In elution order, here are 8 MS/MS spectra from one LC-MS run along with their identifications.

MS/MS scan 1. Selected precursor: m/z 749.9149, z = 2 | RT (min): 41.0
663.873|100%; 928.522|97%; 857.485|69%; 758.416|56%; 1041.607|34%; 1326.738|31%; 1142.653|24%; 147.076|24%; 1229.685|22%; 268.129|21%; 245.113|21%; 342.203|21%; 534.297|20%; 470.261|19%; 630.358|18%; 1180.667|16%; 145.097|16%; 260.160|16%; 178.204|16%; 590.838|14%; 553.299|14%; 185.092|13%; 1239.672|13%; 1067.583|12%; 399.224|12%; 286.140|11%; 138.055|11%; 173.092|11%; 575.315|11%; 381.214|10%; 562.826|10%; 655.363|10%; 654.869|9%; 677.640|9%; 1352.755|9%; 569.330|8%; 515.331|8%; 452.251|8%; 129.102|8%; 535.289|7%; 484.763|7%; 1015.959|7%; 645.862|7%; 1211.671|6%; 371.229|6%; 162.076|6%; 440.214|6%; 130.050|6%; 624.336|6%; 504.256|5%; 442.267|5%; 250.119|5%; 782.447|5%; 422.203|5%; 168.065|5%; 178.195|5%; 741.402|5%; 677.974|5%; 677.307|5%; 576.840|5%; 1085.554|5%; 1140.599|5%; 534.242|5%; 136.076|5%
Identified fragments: 130.050 [y1-NH3], 145.097 [a2], 147.076 [y1], 173.092 [b2], 185.092 [int PS], 260.160 [y2], 268.129 [int PST-H2O], 286.140 [int PST], 342.203 [y3-NH3], 399.224 [int PSTL], 440.214 [b5-H2O], 470.261 [int PSTLA], 515.331 [y4], 553.299 [b6-H2O], 562.826 [y10-H2O++], 569.330 [int PSTLAV], 624.336 [b7-H2O], 630.358 [y5], 654.869 [y12-H2O++], 655.363 [y12-NH3++], 663.873 [y12++], 758.416 [y6], 857.485 [y7], 928.522 [y8], 1041.607 [y9], 1140.599 [b11], 1142.653 [y10], 1211.671 [y11-H2O], 1229.685 [y11], 1239.672 [b12], 1326.738 [y12], 1352.755 [b13]
Rank 1: TAPSTLAVQDRVLQ - high, 99%
Modified residues: none; Mass error: +0.1 ppm

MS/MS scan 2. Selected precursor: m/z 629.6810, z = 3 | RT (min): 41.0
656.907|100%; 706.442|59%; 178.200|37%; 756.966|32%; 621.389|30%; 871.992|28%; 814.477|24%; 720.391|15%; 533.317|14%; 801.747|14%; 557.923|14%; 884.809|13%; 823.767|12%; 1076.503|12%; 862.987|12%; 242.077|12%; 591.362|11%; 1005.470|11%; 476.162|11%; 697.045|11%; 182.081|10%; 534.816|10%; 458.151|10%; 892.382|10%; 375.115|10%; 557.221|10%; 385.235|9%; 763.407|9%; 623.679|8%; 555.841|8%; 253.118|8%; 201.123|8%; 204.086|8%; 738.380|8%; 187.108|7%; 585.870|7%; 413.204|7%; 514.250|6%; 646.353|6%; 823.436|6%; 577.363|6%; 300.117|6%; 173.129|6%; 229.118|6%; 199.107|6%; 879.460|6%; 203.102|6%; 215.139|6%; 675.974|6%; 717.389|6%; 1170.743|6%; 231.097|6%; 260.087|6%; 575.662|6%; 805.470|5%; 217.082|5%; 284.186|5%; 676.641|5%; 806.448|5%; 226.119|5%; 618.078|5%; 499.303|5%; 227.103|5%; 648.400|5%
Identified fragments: 173.129 [int TV-CO], 201.123 [int TV], 217.082 [int DT], 242.077 [b3-H2O], 260.087 [b3], 375.115 [b4], 458.151 [b5-H2O], 476.162 [b5], 557.221 [b6-H2O], 585.870 [y10++], 621.389 [y11++], 623.679 [parent-H2O+++], 648.400 [y12-NH3++], 656.907 [y12++], 706.442 [y13++], 756.966 [y14++], 805.470 [y15-H2O++], 814.477 [y15++], 862.987 [y16-H2O++], 871.992 [y16++], 1170.743 [y10]
Rank 1: GSDDTVAAQQSGRLKKLL - fairly high, 90%
Modified residues: none; Mass error: -0.5 ppm

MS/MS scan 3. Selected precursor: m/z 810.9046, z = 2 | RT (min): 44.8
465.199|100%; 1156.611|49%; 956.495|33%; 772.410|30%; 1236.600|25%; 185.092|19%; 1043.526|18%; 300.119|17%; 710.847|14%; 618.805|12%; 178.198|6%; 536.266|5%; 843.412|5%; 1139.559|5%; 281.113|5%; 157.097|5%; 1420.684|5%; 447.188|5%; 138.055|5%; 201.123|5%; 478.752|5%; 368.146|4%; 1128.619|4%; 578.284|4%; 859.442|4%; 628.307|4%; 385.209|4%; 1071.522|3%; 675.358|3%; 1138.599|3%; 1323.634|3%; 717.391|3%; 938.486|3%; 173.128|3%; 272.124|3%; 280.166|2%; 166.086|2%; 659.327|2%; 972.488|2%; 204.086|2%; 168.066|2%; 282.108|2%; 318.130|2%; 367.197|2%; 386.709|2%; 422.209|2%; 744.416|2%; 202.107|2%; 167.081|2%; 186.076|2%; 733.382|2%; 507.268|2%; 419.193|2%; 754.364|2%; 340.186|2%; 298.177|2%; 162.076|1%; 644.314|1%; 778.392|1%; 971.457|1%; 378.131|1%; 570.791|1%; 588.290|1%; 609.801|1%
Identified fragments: 157.097 [int SP-CO], 166.086 [y1], 167.081 [int SP-H2O], 173.128 [a2], 185.092 [int SP], 201.123 [b2], 272.124 [int SPS], 280.166 [b3-H2O], 281.113 [y2], 282.108 [int PSD-H2O], 298.177 [b3], 300.119 [int PSD], 367.197 [b4-H2O], 368.146 [y3], 385.209 [b4], 447.188 [y4-H2O], 465.199 [y4], 578.284 [y5], 588.290 [int PPAGHQ], 609.801 [y12-H2O++], 618.805 [y12++], 710.847 [y14++], 754.364 [y15++], 971.457 [y9], 972.488 [b10], 1043.526 [b11], 1128.619 [a12], 1138.599 [b12-H2O], 1139.559 [y11], 1156.611 [b12], 1236.600 [y12], 1323.634 [y13], 1420.684 [y14]
Rank 1: ISPSPPAGHQAIPSDF - high, 99%
Modified residues: none; Mass error: +0.2 ppm

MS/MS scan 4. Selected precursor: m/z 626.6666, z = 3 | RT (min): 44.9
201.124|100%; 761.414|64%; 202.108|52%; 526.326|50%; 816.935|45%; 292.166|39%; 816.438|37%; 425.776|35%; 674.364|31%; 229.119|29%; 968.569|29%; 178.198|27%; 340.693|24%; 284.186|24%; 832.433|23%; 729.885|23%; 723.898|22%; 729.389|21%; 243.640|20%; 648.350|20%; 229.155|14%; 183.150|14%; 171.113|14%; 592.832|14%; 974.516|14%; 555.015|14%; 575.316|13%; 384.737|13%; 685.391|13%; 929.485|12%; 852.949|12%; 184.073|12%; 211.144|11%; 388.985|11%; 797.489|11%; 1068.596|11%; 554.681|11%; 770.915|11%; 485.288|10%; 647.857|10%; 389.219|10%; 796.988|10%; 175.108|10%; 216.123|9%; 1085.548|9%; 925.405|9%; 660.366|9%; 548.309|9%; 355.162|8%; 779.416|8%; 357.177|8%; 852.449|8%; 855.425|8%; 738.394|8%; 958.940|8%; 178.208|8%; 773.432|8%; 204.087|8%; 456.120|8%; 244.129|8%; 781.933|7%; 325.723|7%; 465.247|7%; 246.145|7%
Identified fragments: 175.108 [y2], 201.124 [a2], 229.119 [b2], 355.162 [int QPE], 357.177 [b3], 548.309 [y5], 761.414 [y13++], 770.915 [b13++], 816.438 [y14-H2O++], 816.935 [y14-NH3++], 852.449 [b14++], 852.949 [b14++ isotope], 1068.596 [y9]
Rank 1: DIQPEQVHQRVPLYVG - fairly high, 90%
Modified residues: none; Mass error: -0.8 ppm

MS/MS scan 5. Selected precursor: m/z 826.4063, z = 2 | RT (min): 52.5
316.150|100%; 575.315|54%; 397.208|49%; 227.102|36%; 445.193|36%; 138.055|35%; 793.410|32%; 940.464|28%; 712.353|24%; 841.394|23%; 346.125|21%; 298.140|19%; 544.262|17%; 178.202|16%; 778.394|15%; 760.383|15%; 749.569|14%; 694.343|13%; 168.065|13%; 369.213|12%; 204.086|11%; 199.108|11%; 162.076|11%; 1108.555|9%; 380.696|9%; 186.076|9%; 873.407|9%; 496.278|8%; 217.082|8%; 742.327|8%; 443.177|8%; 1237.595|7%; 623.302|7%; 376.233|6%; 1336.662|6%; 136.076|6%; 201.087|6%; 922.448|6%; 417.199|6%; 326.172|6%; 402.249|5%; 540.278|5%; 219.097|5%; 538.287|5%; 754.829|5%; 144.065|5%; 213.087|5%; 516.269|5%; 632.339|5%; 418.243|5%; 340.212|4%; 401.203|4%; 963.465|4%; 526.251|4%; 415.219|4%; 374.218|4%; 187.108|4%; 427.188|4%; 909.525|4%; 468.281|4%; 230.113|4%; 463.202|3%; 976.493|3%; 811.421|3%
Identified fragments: 199.108 [int PE-CO], 201.087 [y2-H2O], 217.082 [b2], 219.097 [y2], 227.102 [int PE], 298.140 [y3-H2O], 316.150 [y3], 326.172 [int VPE], 346.125 [b3], 397.208 [y4-H2O], 415.219 [y4], 417.199 [a4], 445.193 [b4], 516.269 [a5], 526.251 [b5-H2O], 544.262 [b5], 623.302 [b6-H2O], 694.343 [y7-H2O], 712.353 [y7], 793.410 [y8-H2O], 811.421 [y8], 841.394 [b8], 922.448 [b9-H2O], 940.464 [b9], 1108.555 [y11], 1237.595 [b12], 1336.662 [b13]
Rank 1: SEEVVPEAVPEAVPEA - high, 99%
Modified residues: none; Mass error: -0.5 ppm

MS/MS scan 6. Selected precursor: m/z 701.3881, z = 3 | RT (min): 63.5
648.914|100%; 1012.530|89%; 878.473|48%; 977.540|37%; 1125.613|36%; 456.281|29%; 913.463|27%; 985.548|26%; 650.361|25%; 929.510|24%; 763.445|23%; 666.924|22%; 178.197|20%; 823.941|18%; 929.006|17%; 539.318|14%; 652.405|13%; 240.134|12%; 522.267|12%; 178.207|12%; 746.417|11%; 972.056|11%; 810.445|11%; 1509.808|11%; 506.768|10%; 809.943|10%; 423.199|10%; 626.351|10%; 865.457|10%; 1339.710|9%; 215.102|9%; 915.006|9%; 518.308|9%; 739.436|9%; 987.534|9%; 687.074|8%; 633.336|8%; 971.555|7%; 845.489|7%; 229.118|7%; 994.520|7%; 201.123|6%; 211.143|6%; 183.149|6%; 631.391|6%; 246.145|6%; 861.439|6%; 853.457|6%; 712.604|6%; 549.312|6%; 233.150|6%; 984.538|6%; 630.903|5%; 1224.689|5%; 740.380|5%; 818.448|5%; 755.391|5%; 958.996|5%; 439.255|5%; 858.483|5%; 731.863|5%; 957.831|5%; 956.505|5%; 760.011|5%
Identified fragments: 183.149 [int PL-CO], 211.143 [int PL], 215.102 [int VD], 229.118 [y2-NH3], 240.134 [b3-H2O], 246.145 [y2], 423.199 [int DLGH], 439.255 [y4-NH3], 456.281 [y4], 506.768 [b10++], 539.318 [int PKVDV], 633.336 [y6-NH3], 650.361 [y6], 652.405 [int PKVDVI], 746.417 [y7-NH3], 763.445 [y7], 823.941 [b16++], 858.483 [y16++], 861.439 [y8-NH3], 878.473 [y8], 913.463 [b9], 929.006 [b18++], 929.510 [b18++ isotope], 977.540 [y9], 984.538 [a10], 985.548 [b19++], 994.520 [b10-H2O], 1012.530 [b10], 1125.613 [b11], 1224.689 [b12], 1339.710 [b13], 1509.808 [b15]
Rank 1: ASVESPKVDVIVDLGHPLLN - high, 99%
Modified residues: none; Mass error: +0.3 ppm

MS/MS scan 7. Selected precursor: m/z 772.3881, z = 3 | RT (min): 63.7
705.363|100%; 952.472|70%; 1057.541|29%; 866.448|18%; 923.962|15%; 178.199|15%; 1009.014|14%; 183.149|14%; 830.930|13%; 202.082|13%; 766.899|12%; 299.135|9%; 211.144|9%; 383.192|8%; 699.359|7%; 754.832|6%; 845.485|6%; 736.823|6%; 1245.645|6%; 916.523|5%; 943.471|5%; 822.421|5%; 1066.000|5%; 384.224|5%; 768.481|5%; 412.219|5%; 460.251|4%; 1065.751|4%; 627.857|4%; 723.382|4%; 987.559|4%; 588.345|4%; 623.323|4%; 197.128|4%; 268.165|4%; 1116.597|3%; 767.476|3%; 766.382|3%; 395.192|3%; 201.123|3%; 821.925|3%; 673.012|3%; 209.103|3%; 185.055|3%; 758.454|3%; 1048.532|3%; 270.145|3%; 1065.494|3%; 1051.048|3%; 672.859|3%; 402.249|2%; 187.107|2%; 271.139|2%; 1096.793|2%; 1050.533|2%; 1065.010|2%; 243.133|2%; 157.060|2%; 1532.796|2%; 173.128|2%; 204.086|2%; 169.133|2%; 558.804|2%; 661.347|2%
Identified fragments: 173.128 [int TV-CO], 183.149 [int PL-CO], 185.055 [b2-NH3], 201.123 [int TV], 202.082 [b2], 211.144 [int PL], 268.165 [int PLG], 271.139 [a3], 299.135 [b3], 383.192 [int PLGD], 384.224 [a4], 395.192 [b4-NH3], 412.219 [b4], 460.251 [y4], 558.804 [y11++], 588.345 [y5], 623.323 [y12++], 672.859 [y13++], 673.012 [y20+++], 705.363 [y21+++], 723.382 [y14++], 758.454 [y7], 766.382 [parent-H2O+++], 766.899 [y15++], 821.925 [y16-H2O++], 822.421 [y16-NH3++], 830.930 [y16++], 845.485 [y8], 866.448 [y17++], 916.523 [y9], 923.962 [y18++], 943.471 [y19-H2O++], 952.472 [y19++], 987.559 [y10], 1009.014 [y20++], 1048.532 [y21-H2O++], 1057.541 [y21++], 1116.597 [y11], 1245.645 [y12], 1532.796 [y15]
Rank 1: SNPLGDAQSTVEEAASGIKGRID - high, 99%
Modified residues: none; Mass error: +1.0 ppm

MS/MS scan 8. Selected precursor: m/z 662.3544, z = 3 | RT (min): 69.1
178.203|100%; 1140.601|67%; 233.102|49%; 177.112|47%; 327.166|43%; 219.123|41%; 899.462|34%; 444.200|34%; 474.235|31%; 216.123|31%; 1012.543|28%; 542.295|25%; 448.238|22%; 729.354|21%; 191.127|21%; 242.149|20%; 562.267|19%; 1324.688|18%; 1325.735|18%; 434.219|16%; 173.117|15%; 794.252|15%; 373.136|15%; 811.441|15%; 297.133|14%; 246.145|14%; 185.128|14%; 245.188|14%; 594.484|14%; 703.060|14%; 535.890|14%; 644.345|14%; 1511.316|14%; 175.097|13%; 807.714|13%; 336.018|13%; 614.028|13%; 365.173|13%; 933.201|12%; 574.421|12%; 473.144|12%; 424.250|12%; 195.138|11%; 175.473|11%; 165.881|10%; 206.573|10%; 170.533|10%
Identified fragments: 242.149 [int GLA], 246.145 [y2], 373.136 [b4], 542.295 [b11++], 562.267 [y5], 729.354 [b7], 899.462 [b9], 1012.543 [b10], 1140.601 [b12]
Rank 1: (+42.01)-ASDGLSRIGLAGLAVMGQNL - fairly high, 90%
Modified residues: acetylation on the N-terminus; Mass error: +0.1 ppm

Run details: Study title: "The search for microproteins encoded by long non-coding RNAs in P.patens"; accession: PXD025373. The material is from Physcomitrium patens. Conditions of this sample: material: gametophore; extract: endogenous peptides. Was there a digestion step? No, the peptides were measured without protease treatment. Data were collected with HCD fragmentation on Q Exactive HF.